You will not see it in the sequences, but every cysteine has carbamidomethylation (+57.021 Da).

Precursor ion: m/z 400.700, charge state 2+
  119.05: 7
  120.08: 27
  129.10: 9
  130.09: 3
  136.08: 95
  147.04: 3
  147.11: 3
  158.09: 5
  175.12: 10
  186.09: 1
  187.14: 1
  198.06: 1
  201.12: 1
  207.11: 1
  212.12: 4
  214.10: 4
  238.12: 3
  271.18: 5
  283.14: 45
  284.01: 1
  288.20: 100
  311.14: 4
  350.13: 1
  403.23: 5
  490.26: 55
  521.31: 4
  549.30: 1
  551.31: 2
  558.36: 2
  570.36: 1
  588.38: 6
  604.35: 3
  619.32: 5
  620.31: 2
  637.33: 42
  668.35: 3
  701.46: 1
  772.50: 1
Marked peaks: 288.20 (y2), 136.08 (imm. Y), 490.26 (y4), 283.14 (a2), 637.33 (y5), 120.08 (imm. F), 175.12 (y1), 619.32 (y5-H2O), 271.18 (y2-NH3), 158.09 (y1-NH3), 403.23 (y3), 311.14 (b2), 350.13 (internal FSD)
Candidate: YFSDLR, almost certain
Formula: C37H53N9O11
Share of listed intensity explained: 86%
Precursor neutral mass: 799.385 Da
Residues the ladder does not order: none

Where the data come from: Sample species: Homo sapiens. The proteins had been digested by trypsin. The technique used to fragment the peptides was HCD.